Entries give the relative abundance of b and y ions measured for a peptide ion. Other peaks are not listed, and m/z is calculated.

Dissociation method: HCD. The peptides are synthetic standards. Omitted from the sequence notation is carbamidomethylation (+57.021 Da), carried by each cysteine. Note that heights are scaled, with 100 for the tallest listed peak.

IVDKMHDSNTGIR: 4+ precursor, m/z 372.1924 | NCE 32
144.605 2 y2++
173.116 2 y3++
175.119 98 y1
213.160 13 b2
223.640 3 y4++
288.203 57 y2
345.224 100 y3
362.694 1 b6++
420.208 6 b7++
437.884 1 b12+++
446.272 8 y4
450.220 3 y8++
463.724 4 b8++
520.745 2 b9++
560.315 2 y5
579.788 1 y10++
637.301 1 y11++
647.347 3 y6
762.374 3 y7
839.408 1 b7
899.433 2 y8

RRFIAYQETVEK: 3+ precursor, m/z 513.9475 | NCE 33
147.113 33 y1
157.108 2 b2++
230.643 1 b3++
276.155 14 y2
313.210 1 b2
322.703 3 b5++
375.224 3 y3
404.235 11 b6++
468.264 24 b7++
476.271 5 y4
532.785 74 b8++
583.309 100 b9++
605.314 4 y5
632.844 39 b10++
697.365 66 b11++
733.373 3 y6
807.462 2 b6
896.436 3 y7
935.521 1 b7
967.473 1 y8
1064.564 2 b8
1165.611 1 b9

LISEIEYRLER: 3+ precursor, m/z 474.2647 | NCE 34
175.119 14 y1
227.175 4 b2
304.162 1 y2
314.207 1 b3
368.709 11 y5++
417.246 2 y3
433.230 1 y6++
489.772 12 y7++
554.293 4 y8++
573.347 1 y4
597.809 100 y9++
654.351 17 y10++
736.410 1 y5
848.440 6 b7
865.453 1 y6
978.537 1 y7

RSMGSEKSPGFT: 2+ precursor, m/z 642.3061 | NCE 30
120.066 5 y1
267.134 19 y2
324.155 3 y3
421.208 100 y4
432.202 10 b4
432.206 10 b8++
480.732 8 b9++
508.240 22 y5
509.243 17 b10++
519.234 5 b5
582.777 86 b11++
648.277 24 b6
765.378 4 y7
776.372 53 b7
863.404 85 b8
1017.478 8 b10

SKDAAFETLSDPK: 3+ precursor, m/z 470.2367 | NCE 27
147.113 6 y1
216.134 5 b2
244.166 100 y2
280.158 3 y5++
330.682 3 y6++
331.161 1 b3
359.193 3 y3
375.177 3 b7++
402.198 5 b4
425.701 3 b8++
446.225 24 y4
468.737 1 y8++
473.235 28 b5
559.309 24 y5
620.304 20 b6
660.356 36 y6
749.346 10 b7
789.399 9 y7
850.394 8 b8
936.467 1 y8

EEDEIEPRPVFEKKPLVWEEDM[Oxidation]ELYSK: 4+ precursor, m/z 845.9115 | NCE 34
147.113 51 y1
199.108 8 y3++
234.145 100 y2
259.092 32 b2
374.119 20 b3
397.208 84 y3
503.162 27 b4
510.292 38 y4
639.335 17 y5
786.370 24 y6
827.416 10 b20+++
827.887 14 y13++
879.452 39 y21+++
922.467 16 y22+++
960.161 12 y23+++
1020.503 19 y16++
1030.440 37 y8
1095.495 19 b9
1159.482 23 y9
1345.562 50 y10
1444.630 16 y11
1654.767 22 y13

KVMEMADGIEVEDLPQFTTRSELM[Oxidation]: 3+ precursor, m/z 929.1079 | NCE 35
166.053 100 y1
228.171 4 b2
279.137 44 y2
359.211 9 b3
431.694 4 b8++
488.254 17 b4
552.757 9 b10++
564.771 6 y9++
602.291 4 b11++
613.298 66 y10++
619.294 13 b5
651.313 10 y5
690.331 19 b6
752.361 19 y6
805.358 27 b7
853.408 39 y7
862.380 33 b8
975.464 41 b9
1000.477 49 y8
1104.506 52 b10
1128.535 14 y9
1203.575 12 b11
1225.588 67 y10
1447.644 13 b13
1560.728 3 b14

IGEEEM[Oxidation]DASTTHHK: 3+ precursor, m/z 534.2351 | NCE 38
147.113 25 y1
171.113 44 b2
211.119 2 y3++
261.643 2 y4++
284.172 86 y2
300.155 13 b3
312.167 2 y5++
355.683 9 y6++
391.201 6 y7++
421.231 35 y3
429.198 7 b4
448.715 7 y8++
558.241 12 b5
586.754 13 y10++
623.326 39 y5
651.275 13 y11++
705.276 4 b6
710.358 100 y6
715.796 5 y12++
744.307 40 y13++
781.395 53 y7
820.303 17 b7
896.422 56 y8
1043.458 21 y9
1172.500 6 y10
1301.543 3 y11

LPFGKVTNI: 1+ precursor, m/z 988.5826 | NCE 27
211.144 10 b2
358.213 10 b3
415.234 8 b4
543.329 61 b5
574.356 10 y5
631.377 26 y6
642.397 100 b6
743.445 40 b7
778.446 13 y7
857.488 39 b8
875.499 41 y8

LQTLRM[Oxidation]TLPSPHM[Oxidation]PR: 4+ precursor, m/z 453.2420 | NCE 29
175.119 15 y1
242.150 49 b2
272.172 12 y2
278.637 8 y4++
327.163 65 y5++
370.679 7 y6++
419.205 84 y7++
419.207 84 y3
430.737 12 b7++
489.923 10 y12+++
523.606 100 y13+++
526.271 6 y9++
545.950 6 b14+++
556.266 24 y4
566.292 39 y14+++
579.321 14 b10++
653.319 68 y5
734.382 11 y12++
740.351 19 y6
837.404 80 y7
860.466 14 b7